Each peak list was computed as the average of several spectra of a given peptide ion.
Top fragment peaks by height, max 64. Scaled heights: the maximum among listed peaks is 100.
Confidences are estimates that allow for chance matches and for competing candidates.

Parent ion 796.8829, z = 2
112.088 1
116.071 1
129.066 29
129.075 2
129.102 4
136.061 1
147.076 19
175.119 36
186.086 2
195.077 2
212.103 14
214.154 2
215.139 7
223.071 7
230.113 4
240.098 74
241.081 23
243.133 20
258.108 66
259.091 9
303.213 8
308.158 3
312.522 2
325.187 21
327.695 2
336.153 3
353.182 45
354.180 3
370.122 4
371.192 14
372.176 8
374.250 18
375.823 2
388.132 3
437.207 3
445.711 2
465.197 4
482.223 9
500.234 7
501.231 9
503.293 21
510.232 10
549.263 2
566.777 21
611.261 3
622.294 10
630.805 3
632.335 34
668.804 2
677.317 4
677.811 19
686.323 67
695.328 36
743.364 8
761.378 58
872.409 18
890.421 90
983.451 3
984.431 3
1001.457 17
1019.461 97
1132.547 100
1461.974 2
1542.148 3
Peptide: KGM[Oxidation]LQEEEEEAKR
Estimated confidence: 65%
Other contenders: KGM[Oxidation]QLEEEEEAKR (prob. 35%)
The order of two neighbouring residues is in doubt.
Marked peaks, taking the likeliest candidate:
112.088  imm. R-NH3
175.119  y1
230.113  int(QE-CO)
240.098  int(QE-H2O)
241.081  int(EE-H2O)
258.108  int(QE)
259.091  int(EE)
303.213  y2
353.182  int(LQE-H2O)
354.180  int(LQE-H2O) isotope
370.122  int(EEE-H2O)
371.192  int(LQE)
374.250  y3
388.132  int(EEE)
445.711  y7^2
500.234  int(LQEE)
501.231  y8-H2O^2
503.293  y4
510.232  y8^2
622.294  y10-NH3^2
630.805  y10^2
632.335  y5
743.364  y6-H2O
761.378  y6
872.409  y7-H2O
890.421  y7
1001.457  y8-H2O
1019.461  y8

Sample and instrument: Organism of origin: Mus musculus. The technique used to fragment the peptides was HCD.